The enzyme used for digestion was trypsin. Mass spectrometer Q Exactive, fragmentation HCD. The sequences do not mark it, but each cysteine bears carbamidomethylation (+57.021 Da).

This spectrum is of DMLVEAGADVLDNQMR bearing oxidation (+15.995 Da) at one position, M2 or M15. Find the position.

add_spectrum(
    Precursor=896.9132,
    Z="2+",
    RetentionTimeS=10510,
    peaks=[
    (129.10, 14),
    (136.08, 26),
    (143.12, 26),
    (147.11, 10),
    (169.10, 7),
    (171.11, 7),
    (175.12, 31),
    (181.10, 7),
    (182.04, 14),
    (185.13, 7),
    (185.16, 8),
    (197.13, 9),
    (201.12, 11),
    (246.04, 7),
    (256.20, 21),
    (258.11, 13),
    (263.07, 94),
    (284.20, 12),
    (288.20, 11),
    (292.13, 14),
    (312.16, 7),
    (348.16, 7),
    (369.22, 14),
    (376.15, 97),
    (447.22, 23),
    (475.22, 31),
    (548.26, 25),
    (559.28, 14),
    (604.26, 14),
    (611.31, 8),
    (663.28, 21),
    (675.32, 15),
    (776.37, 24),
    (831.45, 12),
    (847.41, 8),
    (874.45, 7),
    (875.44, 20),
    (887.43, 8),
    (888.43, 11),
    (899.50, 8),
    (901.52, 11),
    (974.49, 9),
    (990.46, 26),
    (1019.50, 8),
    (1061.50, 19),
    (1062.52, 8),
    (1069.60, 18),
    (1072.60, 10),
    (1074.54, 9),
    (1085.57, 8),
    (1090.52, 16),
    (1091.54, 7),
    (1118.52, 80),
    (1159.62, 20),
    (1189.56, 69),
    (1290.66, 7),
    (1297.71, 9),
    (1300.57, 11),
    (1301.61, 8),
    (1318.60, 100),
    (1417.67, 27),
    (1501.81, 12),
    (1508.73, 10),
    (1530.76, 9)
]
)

A modification at M2 accounts for b2+ at 263.07, b3+ at 376.15 and y12+ at 1318.60, whereas one at M15 does not. Modification site M2, peptide DM(ox)LVEAGADVLDNQMR.

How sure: confident
Peak annotations: 175.12 [y1+], 258.11 [internal EAG], 263.07 [b2+], 312.16 [b3-CH4SO+], 348.16 [a3+], 376.15 [b3+], 447.22 [a4+], 475.22 [b4+], 548.26 [y4+], 604.26 [b5+], 611.31 [b6-CH4SO+], 663.28 [y5+], 776.37 [y6+], 875.44 [y7+], 990.46 [y8+], 1061.50 [y9+], 1118.52 [y10+], 1189.56 [y11+], 1318.60 [y12+], 1417.67 [y13+], 1530.76 [y14+]